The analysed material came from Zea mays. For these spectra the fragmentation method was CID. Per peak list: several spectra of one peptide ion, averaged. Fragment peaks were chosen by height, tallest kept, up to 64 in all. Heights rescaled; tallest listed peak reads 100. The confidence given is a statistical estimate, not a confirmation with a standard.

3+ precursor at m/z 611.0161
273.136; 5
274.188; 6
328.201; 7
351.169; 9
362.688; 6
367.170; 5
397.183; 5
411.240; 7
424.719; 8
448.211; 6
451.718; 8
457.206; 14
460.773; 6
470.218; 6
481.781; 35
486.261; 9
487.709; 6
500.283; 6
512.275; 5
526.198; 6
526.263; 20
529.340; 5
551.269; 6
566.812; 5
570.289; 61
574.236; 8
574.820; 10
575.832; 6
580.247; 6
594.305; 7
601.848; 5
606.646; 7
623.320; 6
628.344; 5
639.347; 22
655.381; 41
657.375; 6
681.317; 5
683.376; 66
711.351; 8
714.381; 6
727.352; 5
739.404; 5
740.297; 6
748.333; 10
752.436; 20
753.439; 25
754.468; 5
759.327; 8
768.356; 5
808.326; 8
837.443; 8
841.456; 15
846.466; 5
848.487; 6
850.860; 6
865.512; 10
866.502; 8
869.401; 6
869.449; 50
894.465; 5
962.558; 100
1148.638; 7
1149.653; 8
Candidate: REGNLIWPLLLDHVR
Estimated confidence: confident
Calculated monoisotopic mass: 1830.0264 Da | Bond coverage: 10 of 14 | Organism: Zea mays | Residues the ladder does not order: R1-N4, V14-R15
Fragment matches: 274.188 = y2; 411.240 = y3; 526.263 = y4; 639.347 = y5; 752.436 = y6; 865.512 = y7; 962.558 = y8; 481.781 = y8++; 1148.638 = y9; 574.820 = y9++; 457.206 = b4; 570.289 = b5; 683.376 = b6; 869.449 = b7; 848.487 = y7-NH3; 655.381 = a6; 841.456 = a7; 866.502 = y7 isotope; 1149.653 = y9 isotope